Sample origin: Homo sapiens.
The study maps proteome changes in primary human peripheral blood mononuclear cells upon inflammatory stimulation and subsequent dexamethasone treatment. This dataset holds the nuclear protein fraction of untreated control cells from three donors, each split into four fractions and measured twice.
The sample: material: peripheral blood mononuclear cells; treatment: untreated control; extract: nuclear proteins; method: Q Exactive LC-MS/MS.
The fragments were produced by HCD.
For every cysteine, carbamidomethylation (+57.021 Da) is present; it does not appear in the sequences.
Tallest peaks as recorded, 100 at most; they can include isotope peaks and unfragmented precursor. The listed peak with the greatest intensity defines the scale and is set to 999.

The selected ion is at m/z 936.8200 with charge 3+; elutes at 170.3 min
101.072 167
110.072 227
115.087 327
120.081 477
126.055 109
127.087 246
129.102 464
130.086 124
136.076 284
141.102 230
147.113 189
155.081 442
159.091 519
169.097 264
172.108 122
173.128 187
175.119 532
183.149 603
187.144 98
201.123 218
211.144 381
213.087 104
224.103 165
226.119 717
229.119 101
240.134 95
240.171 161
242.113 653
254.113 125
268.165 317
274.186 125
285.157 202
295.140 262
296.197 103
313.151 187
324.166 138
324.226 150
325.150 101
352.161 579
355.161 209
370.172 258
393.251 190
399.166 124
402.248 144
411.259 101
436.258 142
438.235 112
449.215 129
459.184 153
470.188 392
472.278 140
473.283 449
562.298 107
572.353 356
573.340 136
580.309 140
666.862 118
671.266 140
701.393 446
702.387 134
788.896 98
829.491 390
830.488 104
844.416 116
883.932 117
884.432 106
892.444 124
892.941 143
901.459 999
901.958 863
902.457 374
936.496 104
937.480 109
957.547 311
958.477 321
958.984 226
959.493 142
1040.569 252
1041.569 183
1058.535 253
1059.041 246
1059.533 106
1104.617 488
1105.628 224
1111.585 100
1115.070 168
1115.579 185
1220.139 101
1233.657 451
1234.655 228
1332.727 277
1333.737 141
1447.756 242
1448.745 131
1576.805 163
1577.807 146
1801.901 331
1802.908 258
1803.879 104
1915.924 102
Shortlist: {"SGPAGPILSLNPQEDVEFQKEVAQVR": 0.99}
Formula: C123H198N34O41
Error: -2.6 ppm
Matched intensity: 76%
Observed mass: 2807.438 Da
Marked peaks: 901.46 is y15²⁺ | 901.96 is y15²⁺ iso1 | 226.12 is internal PQ | 242.11 is b3 | 183.15 is internal PI-CO | 352.16 is b5-H2O | 175.12 is y1 | 1104.62 is b12 | 120.08 is imm. F | 1233.66 is y10 | 473.28 is y4 | 701.39 is y6 | 155.08 is internal GP | 470.19 is internal PQED | 829.49 is y7 | 211.14 is internal PI | 902.46 is y15²⁺ iso2 | 572.35 is y5 | 1801.90 is y15 | 958.48 is y16²⁺ | 268.17 is internal GPI | 957.55 is y8 | 1332.73 is y11 | 169.10 is internal PA | 295.14 is b4-H2O | 370.17 is b5 | 1802.91 is y15 iso1 | 1058.54 is y18²⁺ | 127.09 is internal GP-CO | 1059.04 is y18²⁺ iso1 | 1447.76 is y12 | 141.10 is internal PA-CO | 1234.66 is y10 iso1 | 958.98 is y16²⁺ iso1 | 1105.63 is b12 iso1 | 201.12 is internal LS | 355.16 is internal PQE | 285.16 is a4 | 313.15 is b4 | 173.13 is internal LS-CO | 1115.58 is y19²⁺ iso1 | 1115.07 is y19²⁺ | 101.07 is imm. Q | 224.10 is b3-H2O | 1576.81 is y13 | 324.23 is internal PIL | 1577.81 is y13 iso1 | 402.25 is y3 | 892.94 is y15-H2O²⁺ iso1 | 959.49 is y16²⁺ iso2 | 436.26 is internal PAGPI | 1333.74 is y11 iso1 | 580.31 is b7 | 449.22 is b6-H2O | 274.19 is y2 | 892.44 is y15-H2O²⁺ | 666.86 is y11²⁺ | 844.42 is y14-NH3²⁺ | 562.30 is b7-H2O | 830.49 is y7 iso1 | 1915.92 is y16 | 1220.14 is y21²⁺ | 229.12 is internal VE | 411.26 is internal PILS | 788.90 is y13²⁺